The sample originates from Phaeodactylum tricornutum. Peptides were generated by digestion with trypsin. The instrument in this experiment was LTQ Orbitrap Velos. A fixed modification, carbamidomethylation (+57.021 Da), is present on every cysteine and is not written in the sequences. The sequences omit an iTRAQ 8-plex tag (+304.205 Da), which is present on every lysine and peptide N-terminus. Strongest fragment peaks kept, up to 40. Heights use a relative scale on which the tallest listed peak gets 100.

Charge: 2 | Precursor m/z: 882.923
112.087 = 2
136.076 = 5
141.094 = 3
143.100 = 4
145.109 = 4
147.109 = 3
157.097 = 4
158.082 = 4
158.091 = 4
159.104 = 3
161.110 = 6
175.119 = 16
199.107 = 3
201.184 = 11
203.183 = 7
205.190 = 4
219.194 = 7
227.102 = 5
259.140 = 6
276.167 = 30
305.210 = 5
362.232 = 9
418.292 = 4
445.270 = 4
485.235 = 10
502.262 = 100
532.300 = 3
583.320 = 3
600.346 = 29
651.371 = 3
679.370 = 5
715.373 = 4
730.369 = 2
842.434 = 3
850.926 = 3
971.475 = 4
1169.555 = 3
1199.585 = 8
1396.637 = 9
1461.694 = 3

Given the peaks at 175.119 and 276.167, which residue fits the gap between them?
Subtraction gives 101.048, which matches the residue mass of threonine (T) (101.048).

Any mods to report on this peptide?
Yes. Modification entry: oxidation on M2.

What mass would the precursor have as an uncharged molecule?
1763.831 Da. Working: subtract the proton mass 1.00728 from the m/z, then multiply by 2.

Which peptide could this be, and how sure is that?
- GM[+15.9949]SFYELDPETR | 0.99

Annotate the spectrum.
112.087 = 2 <imm R-17>
136.076 = 5 <imm Y>
141.094 = 3 <?>
143.100 = 4 <?>
145.109 = 4 <?>
147.109 = 3 <?>
157.097 = 4 <?>
158.082 = 4 <?>
158.091 = 4 <y1-17>
159.104 = 3 <?>
161.110 = 6 <?>
175.119 = 16 <y1>
199.107 = 3 <internal-PE-28>
201.184 = 11 <?>
203.183 = 7 <?>
205.190 = 4 <?>
219.194 = 7 <?>
227.102 = 5 <internal-PE>
259.140 = 6 <y2-17>
276.167 = 30 <y2>
305.210 = 5 <intact tag>
362.232 = 9 <b1>
418.292 = 4 <?>
445.270 = 4 <b2-64>
485.235 = 10 <y4-17>
502.262 = 100 <y4>
532.300 = 3 <b3-64>
583.320 = 3 <?>
600.346 = 29 <?>
651.371 = 3 <?>
679.370 = 5 <b4-64>
715.373 = 4 <?>
730.369 = 2 <y6>
842.434 = 3 <b5-64>
850.926 = 3 <precursor-64^2+>
971.475 = 4 <b6-64>
1169.555 = 3 <y9>
1199.585 = 8 <b8-64>
1396.637 = 9 <?>
1461.694 = 3 <?>

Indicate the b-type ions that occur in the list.
b1.

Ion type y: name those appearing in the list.
y1, y2, y4, y6 and y9.

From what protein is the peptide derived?
SnoaL-like domain-containing protein (PTTT1_LOCUS38016, A0A8J9X7L3), residues 323 to 334.

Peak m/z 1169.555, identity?
The ion y9 gives the peak at m/z 1169.555; it corresponds to the last 9 residues (FYELDPETR), charge 1+.